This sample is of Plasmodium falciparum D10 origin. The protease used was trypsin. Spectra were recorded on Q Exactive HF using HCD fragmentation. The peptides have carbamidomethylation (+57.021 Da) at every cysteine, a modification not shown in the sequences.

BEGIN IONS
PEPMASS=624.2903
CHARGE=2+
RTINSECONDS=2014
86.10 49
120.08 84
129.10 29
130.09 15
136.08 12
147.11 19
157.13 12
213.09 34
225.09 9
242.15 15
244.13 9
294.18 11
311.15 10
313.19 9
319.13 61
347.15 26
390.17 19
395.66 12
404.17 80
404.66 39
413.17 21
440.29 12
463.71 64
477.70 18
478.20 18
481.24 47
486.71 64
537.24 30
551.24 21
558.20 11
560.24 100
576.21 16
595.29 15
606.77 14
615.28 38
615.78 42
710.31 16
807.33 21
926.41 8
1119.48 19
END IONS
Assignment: AGLALNDNFFK with a calcium ion in place of two protons (+37.947 Da) (unlocalised)
Conf.: favoured
Observed mass: 1246.566 Da
Peak identities: 147.11: y1, 294.18: y2, 242.15: b3, 313.19: b4, 807.33: b8, 129.10: y1-H2O, 130.09: y1-NH3, 615.28: p-H2O^2, 615.78: p-NH3^2, 86.10: L/I immonium, 120.08: F immonium